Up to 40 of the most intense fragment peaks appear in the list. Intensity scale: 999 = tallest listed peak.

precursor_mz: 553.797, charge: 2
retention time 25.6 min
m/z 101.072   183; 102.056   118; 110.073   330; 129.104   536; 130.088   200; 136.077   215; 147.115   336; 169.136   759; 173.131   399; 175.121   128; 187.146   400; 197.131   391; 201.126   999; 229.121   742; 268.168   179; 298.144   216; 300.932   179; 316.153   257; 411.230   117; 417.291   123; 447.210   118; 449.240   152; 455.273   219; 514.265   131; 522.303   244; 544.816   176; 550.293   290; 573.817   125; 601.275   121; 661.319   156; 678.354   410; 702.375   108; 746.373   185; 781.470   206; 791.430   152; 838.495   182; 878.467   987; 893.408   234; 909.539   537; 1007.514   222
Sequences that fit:
  VESIQTSTNK (almost certain)
Mods: none | Formula: C45H79N13O19 | Calculated monoisotopic mass: 1105.5615 Da | Cleavages seen: 7 of 9 | Taxon: Leuconostoc gasicomitatum | Neutral mass: 1105.579 Da | Residues whose order the peaks leave open: S7-N9
Ion assignments: a2 201.126; y8 878.467; b2 229.121; y1-H2O 129.104; y6 678.354; y1 147.115; y5 550.293; b3 316.153; y9 1007.514; b3-H2O 298.144; y1-NH3 130.088; immonium Q 101.072; y6-NH3 661.319; y7 791.430; y4 449.240; immonium E 102.056; b4-H2O 411.230

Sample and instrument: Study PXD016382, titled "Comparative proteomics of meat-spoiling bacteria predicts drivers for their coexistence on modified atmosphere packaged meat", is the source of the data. Conditions of this sample: material: bacterial cells; medium: meat simulation medium; time: exponential growth phase. The protease used was trypsin. Instrument used: Q Exactive HF-X. Fragmentation used: HCD.